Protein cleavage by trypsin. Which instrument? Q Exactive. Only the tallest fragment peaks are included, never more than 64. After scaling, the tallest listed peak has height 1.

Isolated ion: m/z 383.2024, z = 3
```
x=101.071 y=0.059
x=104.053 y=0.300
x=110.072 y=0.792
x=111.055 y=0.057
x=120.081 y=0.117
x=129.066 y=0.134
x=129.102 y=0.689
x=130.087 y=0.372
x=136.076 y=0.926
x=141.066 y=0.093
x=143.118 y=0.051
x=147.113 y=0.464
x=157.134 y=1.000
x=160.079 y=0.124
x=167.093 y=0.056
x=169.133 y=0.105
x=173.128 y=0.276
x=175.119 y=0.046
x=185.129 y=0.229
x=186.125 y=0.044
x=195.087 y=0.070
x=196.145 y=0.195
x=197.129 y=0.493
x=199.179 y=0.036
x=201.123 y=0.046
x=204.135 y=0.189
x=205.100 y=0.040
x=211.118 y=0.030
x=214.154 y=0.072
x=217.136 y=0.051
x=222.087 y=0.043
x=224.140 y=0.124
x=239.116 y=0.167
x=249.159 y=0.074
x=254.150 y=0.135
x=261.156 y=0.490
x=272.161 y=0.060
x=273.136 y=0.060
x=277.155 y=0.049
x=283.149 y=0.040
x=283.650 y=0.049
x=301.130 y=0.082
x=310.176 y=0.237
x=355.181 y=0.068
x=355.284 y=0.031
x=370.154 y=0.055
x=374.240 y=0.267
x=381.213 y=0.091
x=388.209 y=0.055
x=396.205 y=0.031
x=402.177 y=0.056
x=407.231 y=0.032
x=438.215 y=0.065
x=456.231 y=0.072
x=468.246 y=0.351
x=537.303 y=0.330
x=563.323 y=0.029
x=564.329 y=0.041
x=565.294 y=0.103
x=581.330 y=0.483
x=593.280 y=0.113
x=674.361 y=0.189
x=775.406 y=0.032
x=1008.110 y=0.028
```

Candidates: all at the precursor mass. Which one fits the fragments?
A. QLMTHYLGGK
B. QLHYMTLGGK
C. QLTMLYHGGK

The answer is A, QLMTHYLGGK. Matches (b and y ions) = 8 for A, 4 for B and 4 for C.

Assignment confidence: 0.99
Ion assignments: 147.113: y(1); 204.135: y(2); 261.156: y(3); 374.240: y(4); 537.303: y(5); 674.361: y(6); 775.406: y(7); 388.209: y(7)^2; 129.102: y(1)-18; 130.087: y(1)-17; 186.125: y(2)-18; 224.140: b(2)-18; 355.181: b(3)-18; 456.231: b(4)-18; 593.280: b(5)-18; 101.071: a(1); 214.154: a(2); 211.118: int(TH-28); 239.116: int(TH); 249.159: int(YL-28); 273.136: int(HY-28); 277.155: int(YL); 301.130: int(HY); 370.154: int(MTH); 402.177: int(THY); 104.053: imm(M); 110.072: imm(H); 136.076: imm(Y)